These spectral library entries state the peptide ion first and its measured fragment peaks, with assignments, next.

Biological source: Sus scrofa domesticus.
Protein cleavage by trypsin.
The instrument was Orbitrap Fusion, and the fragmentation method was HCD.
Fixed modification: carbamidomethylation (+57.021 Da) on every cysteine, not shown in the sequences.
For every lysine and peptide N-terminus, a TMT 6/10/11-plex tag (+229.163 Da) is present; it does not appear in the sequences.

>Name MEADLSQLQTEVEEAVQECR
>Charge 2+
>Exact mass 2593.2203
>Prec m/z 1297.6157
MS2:
138.055=31.7
168.065=9.8
173.488=36.7
173.497=64.1
175.119=22.5 (y1+)
176.159=6.8
186.076=8.5
188.159=8.2
204.086=9.0
230.170=100.0 (intact tag)
258.108=7.1
333.215=17.2 (a1+)
335.150=16.5 (y2+)
343.254=13.5
361.210=20.2 (b1+)
362.208=7.2
376.275=28.6
390.201=34.1
428.923=7.9
448.233=12.8
462.257=10.3 (a2+)
474.293=14.6
490.257=23.4 (b2+)
507.318=9.1
518.260=23.0
561.287=8.0 (b3+)
676.316=81.6 (b4+)
691.319=8.2 (y5+)
715.437=13.4
762.356=19.9 (y6+)
789.397=10.2 (b5+)
840.960=7.4
857.435=11.6
858.424=7.3 (b6-H2O+)
876.433=12.0 (b6+)
891.398=7.7 (y7+)
1004.496=17.1 (b7+)
1083.766=6.7
1117.579=9.8 (b8+)
1225.119=30.5
Certainty: 0.99

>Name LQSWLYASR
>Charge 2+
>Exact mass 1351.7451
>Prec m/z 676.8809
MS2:
110.071=11.8
136.075=37.7 (imm Y)
158.092=15.9 (y1-NH3+)
159.091=30.7 (imm W)
173.493=50.8
175.119=45.8 (y1+)
175.144=11.1
188.159=7.8
230.170=100.0 (intact tag)
245.124=11.9 (y2-NH3+)
248.180=17.7
276.191=8.0
315.259=22.4 (a1+)
316.161=8.4 (y3-NH3+)
343.254=30.9 (b1+)
376.275=17.6
387.194=9.7
447.256=16.0
471.313=17.6 (b2+)
496.252=11.8 (y4+)
558.344=27.0 (b3+)
576.390=9.2
667.873=11.3 (parent-H2O++)
668.370=12.0 (parent-NH3++)
688.864=8.8
716.428=10.5 (a4+)
744.422=33.3 (b4+)
777.387=16.2
778.389=20.2 (y6-NH3+)
848.398=11.5
857.505=42.9 (b5+)
882.445=18.3 (y7+)
1010.501=25.0 (y8+)
1020.567=10.3 (b6+)
1022.426=8.2
1023.427=8.8
1123.585=8.6
1194.617=14.2
1195.624=40.8
1198.630=31.9
Certainty: 0.99

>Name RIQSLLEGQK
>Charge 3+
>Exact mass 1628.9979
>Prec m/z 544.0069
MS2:
110.071=23.2
120.081=15.7
158.092=9.9
173.491=17.6
175.119=35.6
230.170=100.0 (intact tag)
237.168=9.2
248.180=71.0
288.203=75.6
343.729=26.8
357.726=20.2 (b4++)
365.238=17.0
376.275=58.9 (y1+)
400.271=39.2
414.269=15.1 (b5++)
470.811=11.0 (b6++)
471.312=13.1 (b6++ isotope)
473.328=20.5
503.281=11.8
504.334=9.2 (y2+)
531.276=20.3
535.332=11.4 (b7++)
560.359=10.6
561.355=44.1 (y3+)
587.334=11.5
600.368=11.8
672.384=8.7 (y4-H2O+)
673.361=64.3
690.397=29.2 (y4+)
697.418=21.7 (b4-NH3+)
729.398=9.1
736.941=15.4
737.444=18.3
739.400=9.5
739.898=12.1
759.386=28.3
799.534=11.1 (a5+)
803.480=12.4 (y5+)
810.502=11.0 (b5-NH3+)
827.529=13.0 (b5+)
Certainty: 0.99